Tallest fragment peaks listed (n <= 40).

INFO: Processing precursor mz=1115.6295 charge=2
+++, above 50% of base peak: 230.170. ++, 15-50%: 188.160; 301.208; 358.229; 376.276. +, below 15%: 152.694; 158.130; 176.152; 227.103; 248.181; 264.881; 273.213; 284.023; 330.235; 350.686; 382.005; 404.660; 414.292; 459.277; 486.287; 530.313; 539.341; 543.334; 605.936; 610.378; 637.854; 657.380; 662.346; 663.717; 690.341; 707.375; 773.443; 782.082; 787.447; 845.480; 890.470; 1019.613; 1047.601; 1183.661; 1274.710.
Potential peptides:
* [+229.1629]-QTAC[+57.0215]K[+229.1629]PEIAYAYK[+229.1629] [0.99]
Formula: C93[13C]12H167N20[15N]3O27S
Intensity explained: 59%
Precursor neutral mass: 2229.244 Da
Residues whose order the peaks leave open: P6-A9
Peak annotations: 376.276 -> y1, 539.341 -> y2, 610.378 -> y3, 773.443 -> y4, 1183.661 -> y8, 358.229 -> b1, 459.277 -> b2, 530.313 -> b3, 690.341 -> b4, 1047.601 -> b5, 330.235 -> a1, 662.346 -> a4, 1019.613 -> a5, 230.170 -> whole tag

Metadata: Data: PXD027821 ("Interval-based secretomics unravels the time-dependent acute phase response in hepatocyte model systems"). The sample analysed here came from Homo sapiens. Proteins were proteolysed with trypsin. Instrument | Q Exactive.